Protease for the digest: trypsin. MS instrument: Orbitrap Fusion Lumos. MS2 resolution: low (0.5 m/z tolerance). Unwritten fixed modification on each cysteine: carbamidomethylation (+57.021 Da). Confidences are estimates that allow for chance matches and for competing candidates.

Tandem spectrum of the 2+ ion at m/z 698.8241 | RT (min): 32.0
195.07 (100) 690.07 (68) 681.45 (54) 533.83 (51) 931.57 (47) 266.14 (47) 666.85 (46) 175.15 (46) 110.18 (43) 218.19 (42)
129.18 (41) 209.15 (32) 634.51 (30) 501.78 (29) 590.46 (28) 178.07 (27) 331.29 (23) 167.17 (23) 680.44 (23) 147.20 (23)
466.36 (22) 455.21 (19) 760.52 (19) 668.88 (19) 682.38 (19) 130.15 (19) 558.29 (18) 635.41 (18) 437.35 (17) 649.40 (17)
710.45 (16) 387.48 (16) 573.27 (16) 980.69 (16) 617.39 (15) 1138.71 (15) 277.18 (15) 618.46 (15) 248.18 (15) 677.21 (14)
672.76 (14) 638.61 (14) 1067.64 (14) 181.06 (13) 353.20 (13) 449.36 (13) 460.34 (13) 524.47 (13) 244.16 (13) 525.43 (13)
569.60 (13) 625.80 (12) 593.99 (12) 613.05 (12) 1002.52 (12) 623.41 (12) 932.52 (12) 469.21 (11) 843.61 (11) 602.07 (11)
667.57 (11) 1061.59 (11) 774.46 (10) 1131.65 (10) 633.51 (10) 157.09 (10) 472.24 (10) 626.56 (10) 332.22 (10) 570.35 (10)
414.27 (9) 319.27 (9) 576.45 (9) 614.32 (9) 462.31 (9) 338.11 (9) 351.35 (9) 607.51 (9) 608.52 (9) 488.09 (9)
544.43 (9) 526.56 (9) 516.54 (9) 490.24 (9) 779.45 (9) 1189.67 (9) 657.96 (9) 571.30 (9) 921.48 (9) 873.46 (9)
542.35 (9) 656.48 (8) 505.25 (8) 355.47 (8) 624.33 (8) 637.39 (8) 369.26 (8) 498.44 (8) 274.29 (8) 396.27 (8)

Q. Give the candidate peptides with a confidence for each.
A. GHASHM(+15.99)HYELAK (confidence 0.99)

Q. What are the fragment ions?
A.
  110.18 imm. H
  129.18 y1-H2O+
  147.20 y1+
  167.17 a2+
  195.07 b2+
  218.19 y2+
  248.18 b3-H2O+
  266.14 b3+
  331.29 y3+
  353.20 b4+
  460.34 y4+
  462.31 a5+
  472.24 b5-H2O+
  490.24 b5+
  533.83 b9++
  602.07 y10++
  623.41 y5+
  690.07 precursor-H2O++
  760.52 y6+
  1131.65 y9+

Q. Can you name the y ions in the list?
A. y1, y2, y3, y4, y5, y6, y9 and y10.

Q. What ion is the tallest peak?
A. m/z 195.07 represents b2+, namely the first 2 residues (GH), charge 1+.

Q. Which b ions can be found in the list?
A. b2, b3, b4, b5 and b9.